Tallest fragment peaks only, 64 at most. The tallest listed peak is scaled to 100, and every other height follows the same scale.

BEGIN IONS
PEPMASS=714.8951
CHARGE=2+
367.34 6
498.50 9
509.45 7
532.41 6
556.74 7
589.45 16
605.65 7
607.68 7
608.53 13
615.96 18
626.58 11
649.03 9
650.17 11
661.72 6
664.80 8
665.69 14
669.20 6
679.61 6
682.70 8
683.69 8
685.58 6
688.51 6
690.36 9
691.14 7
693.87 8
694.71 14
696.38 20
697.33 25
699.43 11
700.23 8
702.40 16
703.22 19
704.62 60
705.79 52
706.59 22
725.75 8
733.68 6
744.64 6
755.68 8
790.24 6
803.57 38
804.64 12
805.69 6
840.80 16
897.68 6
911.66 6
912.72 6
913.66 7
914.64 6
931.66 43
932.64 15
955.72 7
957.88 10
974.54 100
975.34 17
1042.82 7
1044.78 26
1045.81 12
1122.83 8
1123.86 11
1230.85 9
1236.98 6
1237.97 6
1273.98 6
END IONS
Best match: VVSVLQVDGGNSVR
Conf.: 0.99
Other candidates: none close
Elemental formula: C60H105N19O21 | Monoisotopic mass: 1427.7732 Da | Bonds covered: 8 of 13 | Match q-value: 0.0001 | Measured neutral mass: 1427.776 Da | Order not fixed by the main ion series: S3-V4, G10-R14
Peak assignments: {"367.34": "b4-H2O", "498.50": "b5", "532.41": "y5", "589.45": "y6", "608.53": "b6-H2O", "615.96": "y12²⁺", "626.58": "b6", "665.69": "y13²⁺", "704.62": "y7", "725.75": "b7", "803.57": "y8", "804.64": "y8+i", "840.80": "b8", "897.68": "b9", "913.66": "y9-H2O", "931.66": "y9", "932.64": "y9+i", "1044.78": "y10", "1045.81": "y10+i", "1230.85": "y12", "1236.98": "b13-H2O"}

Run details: The analysed material came from Selaginella moellendorffii. Sample conditions: run type: fraction series; material: green tissue; extract: native protein extract, size exclusion chromatography; fraction: SEC fraction 20. The protease used was trypsin. For these measurements the instrument was Orbitrap Fusion Lumos. Fragment tolerance: 0.5 m/z.